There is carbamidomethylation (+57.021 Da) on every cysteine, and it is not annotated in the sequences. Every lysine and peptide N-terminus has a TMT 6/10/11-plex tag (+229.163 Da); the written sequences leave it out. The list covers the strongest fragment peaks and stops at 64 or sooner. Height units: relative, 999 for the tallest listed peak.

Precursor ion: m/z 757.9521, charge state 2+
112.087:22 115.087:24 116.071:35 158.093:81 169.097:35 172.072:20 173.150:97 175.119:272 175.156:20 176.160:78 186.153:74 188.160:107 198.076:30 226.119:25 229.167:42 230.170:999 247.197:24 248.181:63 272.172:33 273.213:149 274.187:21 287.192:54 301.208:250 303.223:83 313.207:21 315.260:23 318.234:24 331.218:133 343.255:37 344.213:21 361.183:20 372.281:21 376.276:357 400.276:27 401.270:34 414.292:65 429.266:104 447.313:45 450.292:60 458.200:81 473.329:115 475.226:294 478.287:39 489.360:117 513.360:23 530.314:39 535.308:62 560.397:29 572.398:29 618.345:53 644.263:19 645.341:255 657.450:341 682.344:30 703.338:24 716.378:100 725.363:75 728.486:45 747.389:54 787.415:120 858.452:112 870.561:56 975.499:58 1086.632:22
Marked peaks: [(376.28, "y1"), (489.36, "y2"), (560.40, "y3"), (657.45, "y4"), (728.49, "y5"), (870.56, "y7"), (1086.63, "y9"), (301.21, "b1"), (429.27, "b2"), (530.31, "b3"), (645.34, "b4"), (716.38, "b5"), (787.42, "b6"), (858.45, "b7"), (535.31, "y9-NH3²⁺"), (273.21, "a1"), (401.27, "a2"), (230.17, "cleaved tag")]
Matches:
1. AQTDAAAPALK (prob. 99%)
Modifications: only the fixed ones
Molecular formula: C61[13C]8H117N15[15N]2O20
Precursor error: +1.8 ppm
Bond coverage: 10 of 10
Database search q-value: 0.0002
Organism: Emiliania huxleyi
Precursor neutral mass: 1513.890 Da
Residues the ladder does not order: none

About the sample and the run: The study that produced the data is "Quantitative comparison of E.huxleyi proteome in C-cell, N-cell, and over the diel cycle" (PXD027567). The specimen is from Emiliania huxleyi. Peptides were produced with trypsin as the protease. Which instrument and fragmentation? Q Exactive HF and HCD.